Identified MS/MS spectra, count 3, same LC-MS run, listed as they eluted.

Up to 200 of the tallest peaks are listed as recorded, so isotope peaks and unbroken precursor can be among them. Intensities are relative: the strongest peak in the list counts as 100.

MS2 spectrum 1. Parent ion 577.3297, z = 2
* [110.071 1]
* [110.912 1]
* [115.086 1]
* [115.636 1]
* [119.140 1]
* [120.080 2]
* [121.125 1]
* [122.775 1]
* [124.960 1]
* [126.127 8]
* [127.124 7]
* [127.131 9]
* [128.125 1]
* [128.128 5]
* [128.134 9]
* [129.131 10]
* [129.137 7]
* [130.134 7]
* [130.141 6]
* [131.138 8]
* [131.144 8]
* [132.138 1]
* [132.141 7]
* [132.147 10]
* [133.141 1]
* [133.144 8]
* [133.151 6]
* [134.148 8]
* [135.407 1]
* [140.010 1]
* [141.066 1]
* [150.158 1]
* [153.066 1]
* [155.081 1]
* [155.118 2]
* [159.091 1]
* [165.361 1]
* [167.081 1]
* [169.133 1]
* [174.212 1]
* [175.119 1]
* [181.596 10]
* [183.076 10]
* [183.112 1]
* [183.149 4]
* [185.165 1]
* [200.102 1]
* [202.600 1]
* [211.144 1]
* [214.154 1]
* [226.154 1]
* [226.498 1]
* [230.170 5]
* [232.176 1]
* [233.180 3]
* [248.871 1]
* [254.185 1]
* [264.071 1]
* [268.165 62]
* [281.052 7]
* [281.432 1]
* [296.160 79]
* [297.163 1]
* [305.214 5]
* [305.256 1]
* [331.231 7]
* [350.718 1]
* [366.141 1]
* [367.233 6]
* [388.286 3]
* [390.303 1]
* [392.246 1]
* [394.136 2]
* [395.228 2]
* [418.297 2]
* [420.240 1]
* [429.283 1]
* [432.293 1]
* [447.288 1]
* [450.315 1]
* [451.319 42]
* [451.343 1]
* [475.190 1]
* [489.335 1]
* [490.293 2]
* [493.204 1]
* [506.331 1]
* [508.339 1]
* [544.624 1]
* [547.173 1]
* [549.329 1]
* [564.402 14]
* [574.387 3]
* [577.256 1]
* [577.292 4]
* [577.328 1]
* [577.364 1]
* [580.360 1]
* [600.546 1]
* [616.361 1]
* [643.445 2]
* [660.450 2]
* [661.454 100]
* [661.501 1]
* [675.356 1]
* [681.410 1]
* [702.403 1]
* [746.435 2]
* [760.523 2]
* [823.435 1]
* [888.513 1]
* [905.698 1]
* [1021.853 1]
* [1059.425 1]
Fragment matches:
ion	m/z
y(1)	451.319
y(2)	564.402
y(3)	661.454
y(4)	760.523
b(2)	281.052
b(3)	394.136
b(4)	493.204
y(3)-H2O	643.445
b(2)-H3PO4	183.076
b(3)-H3PO4	296.160
b(4)-H3PO4	395.228
b(4)-H2O	475.190
a(3)	366.141
precursor²⁺	577.328
int. PL-CO	183.149
int. PL	211.144
whole tag	305.214
tag reporter	126.127
tag reporter	127.124
tag reporter	127.131
tag reporter	128.125
tag reporter	128.128
tag reporter	128.134
tag reporter	129.131
tag reporter	129.137
tag reporter	130.134
tag reporter	130.141
tag reporter	131.138
tag reporter	131.144
tag reporter	132.138
tag reporter	132.141
tag reporter	132.147
tag reporter	133.141
tag reporter	133.144
tag reporter	133.151
tag reporter	134.148
b(3)-H3PO4+i	297.163
Peptide: [Acetyl]-AS[Phospho]LVPLK[TMTpro] [0.99]
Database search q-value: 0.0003
Measured neutral mass: 1152.645 Da

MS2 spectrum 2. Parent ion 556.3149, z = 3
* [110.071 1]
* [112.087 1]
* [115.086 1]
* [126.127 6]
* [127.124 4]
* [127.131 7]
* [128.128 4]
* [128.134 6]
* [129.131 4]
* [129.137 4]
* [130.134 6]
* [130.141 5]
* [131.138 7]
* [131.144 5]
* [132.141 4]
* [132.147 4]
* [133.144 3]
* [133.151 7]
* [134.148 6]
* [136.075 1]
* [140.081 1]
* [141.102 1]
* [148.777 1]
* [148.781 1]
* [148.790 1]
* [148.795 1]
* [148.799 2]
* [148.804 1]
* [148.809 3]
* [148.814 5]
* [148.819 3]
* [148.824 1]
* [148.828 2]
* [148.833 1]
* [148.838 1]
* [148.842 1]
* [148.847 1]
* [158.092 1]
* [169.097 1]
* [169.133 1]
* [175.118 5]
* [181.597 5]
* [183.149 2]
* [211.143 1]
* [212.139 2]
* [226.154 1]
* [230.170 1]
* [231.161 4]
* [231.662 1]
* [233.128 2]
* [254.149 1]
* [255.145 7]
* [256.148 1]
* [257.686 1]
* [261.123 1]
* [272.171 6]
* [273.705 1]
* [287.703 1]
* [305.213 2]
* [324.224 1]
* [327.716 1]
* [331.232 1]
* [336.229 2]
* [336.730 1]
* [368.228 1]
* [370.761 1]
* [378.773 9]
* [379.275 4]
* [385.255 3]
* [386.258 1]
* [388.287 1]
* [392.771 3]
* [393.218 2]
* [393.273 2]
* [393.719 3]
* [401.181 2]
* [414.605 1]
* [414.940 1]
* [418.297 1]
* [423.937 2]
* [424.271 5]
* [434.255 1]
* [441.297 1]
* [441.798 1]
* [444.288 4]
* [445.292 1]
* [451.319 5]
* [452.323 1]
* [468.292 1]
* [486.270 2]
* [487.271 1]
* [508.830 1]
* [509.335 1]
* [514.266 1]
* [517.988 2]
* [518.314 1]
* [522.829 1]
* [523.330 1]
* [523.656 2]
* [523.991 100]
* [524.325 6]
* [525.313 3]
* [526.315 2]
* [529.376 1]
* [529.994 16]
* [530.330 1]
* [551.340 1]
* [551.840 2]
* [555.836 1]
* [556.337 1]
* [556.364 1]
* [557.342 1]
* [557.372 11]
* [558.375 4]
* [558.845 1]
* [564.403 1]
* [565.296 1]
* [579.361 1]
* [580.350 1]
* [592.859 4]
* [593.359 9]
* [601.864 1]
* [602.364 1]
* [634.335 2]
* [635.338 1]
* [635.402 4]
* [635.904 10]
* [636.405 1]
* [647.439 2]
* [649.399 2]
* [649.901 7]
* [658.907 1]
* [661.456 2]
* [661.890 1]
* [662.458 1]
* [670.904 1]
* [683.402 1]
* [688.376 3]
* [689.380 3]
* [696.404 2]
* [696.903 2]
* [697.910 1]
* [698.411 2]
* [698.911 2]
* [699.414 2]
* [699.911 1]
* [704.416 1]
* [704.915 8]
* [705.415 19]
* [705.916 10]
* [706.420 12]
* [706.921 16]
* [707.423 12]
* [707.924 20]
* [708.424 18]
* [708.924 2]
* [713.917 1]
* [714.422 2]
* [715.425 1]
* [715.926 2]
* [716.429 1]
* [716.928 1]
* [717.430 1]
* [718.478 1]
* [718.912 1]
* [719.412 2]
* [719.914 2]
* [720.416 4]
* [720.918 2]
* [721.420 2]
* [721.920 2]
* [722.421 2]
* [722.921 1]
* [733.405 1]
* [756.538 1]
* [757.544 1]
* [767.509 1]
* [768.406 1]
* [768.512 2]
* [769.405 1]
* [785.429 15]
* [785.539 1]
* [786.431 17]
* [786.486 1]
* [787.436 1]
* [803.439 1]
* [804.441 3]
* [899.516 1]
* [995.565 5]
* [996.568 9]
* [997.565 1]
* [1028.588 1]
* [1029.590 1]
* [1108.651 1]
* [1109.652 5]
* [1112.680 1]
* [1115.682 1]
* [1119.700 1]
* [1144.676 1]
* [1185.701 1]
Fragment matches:
ion	m/z
y(1)	175.118
y(2)	272.171
y(3)	385.255
b(1)²⁺	231.161
b(2)²⁺	287.703
b(3)²⁺	336.229
b(4)²⁺	392.771
b(5)²⁺	441.297
b(6)²⁺	522.829
b(7)²⁺	551.340
y(1)-NH3	158.092
y(2)-NH3	255.145
y(3)-NH3	368.228
y(4)-H3PO4	468.292
y(5)-H3PO4	525.313
y(6)-H3PO4	688.376
y(7)-H3PO4	785.429
y(7)-H3PO4²⁺	393.218
y(9)-H3PO4	995.565
y(10)-H3PO4	1108.651
b(3)-NH3²⁺	327.716
b(4)-NH3	767.509
b(8)-H3PO4²⁺	592.859
b(9)-H3PO4²⁺	649.399
precursor-H3PO4³⁺	523.656
R-NH3 immonium	112.087
Y immonium	136.075
whole tag	305.213
tag reporter	126.127
tag reporter	127.124
tag reporter	127.131
tag reporter	128.128
tag reporter	128.134
tag reporter	129.131
tag reporter	129.137
tag reporter	130.134
tag reporter	130.141
tag reporter	131.138
tag reporter	131.144
tag reporter	132.141
tag reporter	132.147
tag reporter	133.144
tag reporter	133.151
tag reporter	134.148
b(1)²⁺+i	231.662
y(2)-NH3+i	256.148
b(3)²⁺+i	336.730
y(3)+i	386.258
b(4)²⁺+i	393.273
b(5)²⁺+i	441.798
b(6)²⁺+i	523.330
y(5)-H3PO4+i	526.315
Peptide: [TMTpro]-RLPIPYGT[Phospho]LPR [0.99]
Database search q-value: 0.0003
Measured neutral mass: 1665.923 Da

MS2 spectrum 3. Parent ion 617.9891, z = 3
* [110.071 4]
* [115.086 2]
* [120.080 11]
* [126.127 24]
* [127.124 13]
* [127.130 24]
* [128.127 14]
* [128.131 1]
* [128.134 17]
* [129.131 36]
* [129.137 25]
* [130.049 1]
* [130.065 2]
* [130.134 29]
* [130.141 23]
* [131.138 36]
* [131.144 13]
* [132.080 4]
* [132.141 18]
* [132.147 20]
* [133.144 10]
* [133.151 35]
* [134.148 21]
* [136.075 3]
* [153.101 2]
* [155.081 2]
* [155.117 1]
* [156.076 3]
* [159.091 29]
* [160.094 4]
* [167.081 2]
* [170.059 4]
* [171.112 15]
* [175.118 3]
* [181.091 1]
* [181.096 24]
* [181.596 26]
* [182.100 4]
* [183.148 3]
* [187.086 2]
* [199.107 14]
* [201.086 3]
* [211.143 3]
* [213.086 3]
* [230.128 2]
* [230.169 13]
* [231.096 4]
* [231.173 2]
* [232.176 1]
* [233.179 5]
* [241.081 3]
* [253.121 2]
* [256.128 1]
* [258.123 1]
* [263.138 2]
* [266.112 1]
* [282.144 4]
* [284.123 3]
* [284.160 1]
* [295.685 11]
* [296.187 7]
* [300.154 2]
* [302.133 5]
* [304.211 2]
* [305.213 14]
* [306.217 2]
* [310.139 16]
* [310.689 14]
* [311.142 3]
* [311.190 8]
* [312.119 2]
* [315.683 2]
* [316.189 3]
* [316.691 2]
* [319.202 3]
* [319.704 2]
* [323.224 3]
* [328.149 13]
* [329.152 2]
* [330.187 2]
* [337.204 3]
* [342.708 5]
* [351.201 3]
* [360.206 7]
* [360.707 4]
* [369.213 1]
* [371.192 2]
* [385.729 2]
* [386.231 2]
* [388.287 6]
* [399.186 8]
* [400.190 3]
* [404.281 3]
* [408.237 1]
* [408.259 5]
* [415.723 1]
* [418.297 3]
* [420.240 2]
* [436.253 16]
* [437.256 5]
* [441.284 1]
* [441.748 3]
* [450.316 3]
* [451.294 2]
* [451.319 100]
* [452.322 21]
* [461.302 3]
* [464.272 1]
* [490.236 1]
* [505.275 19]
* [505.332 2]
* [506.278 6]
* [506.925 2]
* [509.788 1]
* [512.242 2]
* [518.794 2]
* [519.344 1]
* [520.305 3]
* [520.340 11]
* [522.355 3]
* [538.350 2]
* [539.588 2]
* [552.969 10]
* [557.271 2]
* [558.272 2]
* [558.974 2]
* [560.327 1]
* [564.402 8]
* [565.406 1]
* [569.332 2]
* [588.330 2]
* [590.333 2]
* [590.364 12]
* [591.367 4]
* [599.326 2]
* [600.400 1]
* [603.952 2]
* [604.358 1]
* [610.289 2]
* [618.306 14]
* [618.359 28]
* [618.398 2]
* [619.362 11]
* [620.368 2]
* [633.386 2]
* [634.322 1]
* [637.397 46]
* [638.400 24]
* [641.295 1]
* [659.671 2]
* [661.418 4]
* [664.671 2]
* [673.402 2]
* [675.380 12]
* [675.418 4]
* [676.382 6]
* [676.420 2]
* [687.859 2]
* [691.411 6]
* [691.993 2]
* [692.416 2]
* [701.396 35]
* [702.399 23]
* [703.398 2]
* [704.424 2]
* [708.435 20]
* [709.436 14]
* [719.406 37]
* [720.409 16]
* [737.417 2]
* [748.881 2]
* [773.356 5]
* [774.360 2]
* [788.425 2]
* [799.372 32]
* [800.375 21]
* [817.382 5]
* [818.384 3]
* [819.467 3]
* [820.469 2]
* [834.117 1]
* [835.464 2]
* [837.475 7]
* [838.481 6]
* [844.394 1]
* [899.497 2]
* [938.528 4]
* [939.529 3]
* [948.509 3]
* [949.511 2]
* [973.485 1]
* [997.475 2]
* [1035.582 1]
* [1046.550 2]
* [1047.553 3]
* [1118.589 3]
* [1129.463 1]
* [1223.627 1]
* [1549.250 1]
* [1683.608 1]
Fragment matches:
ion	m/z
y(1)	451.319
y(2)	637.397
y(2)²⁺	319.202
y(3)	708.435
y(4)	837.475
y(5)	938.528
y(6)	1035.582
b(1)	436.253
b(4)	817.382
y(2)-NH3²⁺	310.689
y(3)-NH3	691.411
y(4)-H2O	819.467
b(2)-H3PO4	505.275
b(4)-H3PO4	719.406
b(4)-H2O	799.372
b(6)-H2O	997.475
b(7)-H3PO4	1046.550
a(1)	408.259
int. TP-CO	171.112
int. TP-H2O	181.096
int. TP	199.107
int. EA	201.086
int. TE-H2O	213.086
int. AW-CO	230.128
int. TE	231.096
int. AW	258.123
int. TPT-H2O	282.144
int. TEA-H2O	284.123
int. TPT	300.154
int. TEA	302.133
int. PTE-H2O	310.139
int. PTE	328.149
int. PTEA	399.186
W immonium	159.091
whole tag	305.213
tag reporter	126.127
tag reporter	127.124
tag reporter	127.130
tag reporter	128.127
tag reporter	128.131
tag reporter	128.134
tag reporter	129.131
tag reporter	129.137
tag reporter	130.134
tag reporter	130.141
tag reporter	131.138
tag reporter	131.144
tag reporter	132.141
tag reporter	132.147
tag reporter	133.144
tag reporter	133.151
tag reporter	134.148
W immonium+i	160.094
int. TP-H2O+i	182.100
whole tag+i	306.217
int. PTE-H2O+i	311.142
y(2)-NH3²⁺+i	311.190
y(2)²⁺+i	319.704
int. PTE+i	329.152
int. PTEA+i	400.190
b(1)+i	437.256
y(1)+i	452.322
b(2)-H3PO4+i	506.278
y(2)+i	638.400
y(3)-NH3+i	692.416
y(3)+i	709.436
b(4)-H3PO4+i	720.409
b(4)-H2O+i	800.375
b(4)+i	818.384
y(4)-H2O+i	820.469
y(4)+i	838.481
y(5)+i	939.529
Peptide: [TMTpro]-MS[Phospho]LTPTEAWK[TMTpro] [0.90]; or [TMTpro]-MSLT[Phospho]PTEAWK[TMTpro] [0.10]
Localization is not certain.
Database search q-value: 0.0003
Measured neutral mass: 1850.945 Da

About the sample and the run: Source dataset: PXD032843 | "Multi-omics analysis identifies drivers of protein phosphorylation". Organism of origin: Mus musculus. enzyme=trypsin. Fragmentation was done with HCD.